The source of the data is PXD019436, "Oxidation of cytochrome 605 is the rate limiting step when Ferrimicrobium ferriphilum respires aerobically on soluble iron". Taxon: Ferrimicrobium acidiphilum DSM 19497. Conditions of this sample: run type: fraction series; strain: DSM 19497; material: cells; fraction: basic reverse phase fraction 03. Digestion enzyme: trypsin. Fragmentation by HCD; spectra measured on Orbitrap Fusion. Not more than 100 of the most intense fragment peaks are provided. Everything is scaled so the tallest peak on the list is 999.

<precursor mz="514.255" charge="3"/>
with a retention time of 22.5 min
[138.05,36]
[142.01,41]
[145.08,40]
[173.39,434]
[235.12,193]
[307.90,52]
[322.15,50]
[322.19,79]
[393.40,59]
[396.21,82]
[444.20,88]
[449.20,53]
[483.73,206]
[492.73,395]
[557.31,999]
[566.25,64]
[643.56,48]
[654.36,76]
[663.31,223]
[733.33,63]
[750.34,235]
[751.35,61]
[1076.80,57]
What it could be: {"RLATDPHSPN[Deamidated]EFR": "highly likely"}
Molecular formula: C66H101N21O22
Measured neutral mass: 1539.743 Da
Peaks accounted for:
235.12 int. PH
322.15 int. PHS
322.19 y_2
396.21 b_7²⁺
444.20 y_7²⁺
483.73 y_8-H2O²⁺
492.73 y_8²⁺
557.31 b_5
566.25 y_4
654.36 b_6
663.31 y_5
733.33 y_6-NH3
750.34 y_6